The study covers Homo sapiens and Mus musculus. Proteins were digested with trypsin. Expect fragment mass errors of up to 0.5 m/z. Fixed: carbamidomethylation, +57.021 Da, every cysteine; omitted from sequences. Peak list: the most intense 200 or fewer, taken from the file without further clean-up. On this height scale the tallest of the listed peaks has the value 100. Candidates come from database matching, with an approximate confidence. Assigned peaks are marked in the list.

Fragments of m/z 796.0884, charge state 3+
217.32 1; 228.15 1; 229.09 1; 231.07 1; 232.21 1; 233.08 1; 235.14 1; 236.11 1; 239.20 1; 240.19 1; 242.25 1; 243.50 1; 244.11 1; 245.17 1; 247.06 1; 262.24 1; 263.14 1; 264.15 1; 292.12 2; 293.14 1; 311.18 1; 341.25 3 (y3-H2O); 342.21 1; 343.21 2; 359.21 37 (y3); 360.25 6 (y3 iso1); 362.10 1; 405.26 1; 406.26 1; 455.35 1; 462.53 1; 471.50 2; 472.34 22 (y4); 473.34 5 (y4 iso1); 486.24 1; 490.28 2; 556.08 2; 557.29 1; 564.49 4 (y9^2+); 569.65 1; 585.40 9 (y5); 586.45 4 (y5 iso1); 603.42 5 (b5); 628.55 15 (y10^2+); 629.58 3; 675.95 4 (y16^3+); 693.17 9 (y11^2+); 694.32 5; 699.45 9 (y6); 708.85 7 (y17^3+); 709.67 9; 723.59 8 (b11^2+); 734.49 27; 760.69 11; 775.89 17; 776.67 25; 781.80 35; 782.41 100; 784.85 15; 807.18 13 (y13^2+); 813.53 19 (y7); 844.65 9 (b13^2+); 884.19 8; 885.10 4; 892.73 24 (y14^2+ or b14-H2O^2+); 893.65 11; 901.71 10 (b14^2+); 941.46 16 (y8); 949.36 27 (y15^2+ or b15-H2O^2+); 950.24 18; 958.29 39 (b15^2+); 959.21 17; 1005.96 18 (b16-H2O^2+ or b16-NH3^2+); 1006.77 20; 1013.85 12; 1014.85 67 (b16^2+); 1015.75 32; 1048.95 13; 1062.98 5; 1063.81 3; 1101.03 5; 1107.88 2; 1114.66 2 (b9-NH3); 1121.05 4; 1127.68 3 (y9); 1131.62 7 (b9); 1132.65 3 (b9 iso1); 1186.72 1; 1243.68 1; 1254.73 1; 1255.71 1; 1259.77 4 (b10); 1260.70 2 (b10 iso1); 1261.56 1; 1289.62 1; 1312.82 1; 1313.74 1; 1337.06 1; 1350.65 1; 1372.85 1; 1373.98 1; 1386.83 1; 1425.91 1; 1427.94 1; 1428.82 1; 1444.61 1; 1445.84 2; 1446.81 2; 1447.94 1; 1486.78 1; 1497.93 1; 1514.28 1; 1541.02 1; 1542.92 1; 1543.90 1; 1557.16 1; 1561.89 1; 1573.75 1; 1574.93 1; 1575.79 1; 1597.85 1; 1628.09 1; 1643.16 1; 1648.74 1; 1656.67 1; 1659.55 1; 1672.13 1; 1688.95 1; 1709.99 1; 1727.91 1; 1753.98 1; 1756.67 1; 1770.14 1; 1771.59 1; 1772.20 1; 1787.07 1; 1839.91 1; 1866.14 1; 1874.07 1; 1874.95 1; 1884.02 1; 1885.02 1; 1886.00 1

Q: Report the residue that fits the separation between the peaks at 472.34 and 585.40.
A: The step is 113.06; leucine or isoleucine (L/I) has residue mass 113.08 and matches it.

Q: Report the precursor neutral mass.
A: (m/z − 1.00728) × 3 = 2385.243 Da.

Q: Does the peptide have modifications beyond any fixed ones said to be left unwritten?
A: Yes, it bears carbamylation on K6.

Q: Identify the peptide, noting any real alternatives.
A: FDVQLK(+43.01)DLEKWQNNLLPSR [probable]